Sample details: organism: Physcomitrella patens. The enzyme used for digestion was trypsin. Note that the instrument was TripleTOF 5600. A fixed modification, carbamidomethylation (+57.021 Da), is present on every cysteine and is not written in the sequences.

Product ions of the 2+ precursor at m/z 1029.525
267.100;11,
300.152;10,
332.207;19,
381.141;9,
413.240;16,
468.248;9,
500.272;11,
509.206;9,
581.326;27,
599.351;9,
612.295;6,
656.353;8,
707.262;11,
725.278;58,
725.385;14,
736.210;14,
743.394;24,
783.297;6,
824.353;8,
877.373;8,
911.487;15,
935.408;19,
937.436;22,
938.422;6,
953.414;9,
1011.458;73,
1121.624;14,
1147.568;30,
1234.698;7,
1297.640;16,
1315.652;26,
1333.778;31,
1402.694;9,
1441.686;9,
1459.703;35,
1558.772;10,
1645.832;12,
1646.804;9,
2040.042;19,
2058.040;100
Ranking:
1. DAILSVGSPAPILVSEGANTM[Oxidation] (99%)
PTMs: oxidation on M21
Monoisotopic mass: 2057.0351 Da
Bonds covered: 13 of 20
Measured neutral mass: 2057.035 Da
Peak annotations: {"y2": 267.100, "b3": 300.152, "y3": 381.141, "b4": 413.240, "b5": 500.272, "y5": 509.206, "b6-H2O": 581.326, "b6": 599.351, "b7": 656.353, "y7-H2O": 707.262, "y7": 725.278, "b8-H2O": 725.385, "b8": 743.394, "y8": 824.353, "b10": 911.487, "y9": 937.436, "b12": 1121.624, "y11": 1147.568, "b13": 1234.698, "y13-H2O": 1297.640, "y13": 1315.652, "b14": 1333.778, "y14": 1402.694, "y15-H2O": 1441.686, "y15": 1459.703, "y16": 1558.772, "y17": 1645.832, "parent": 2058.040}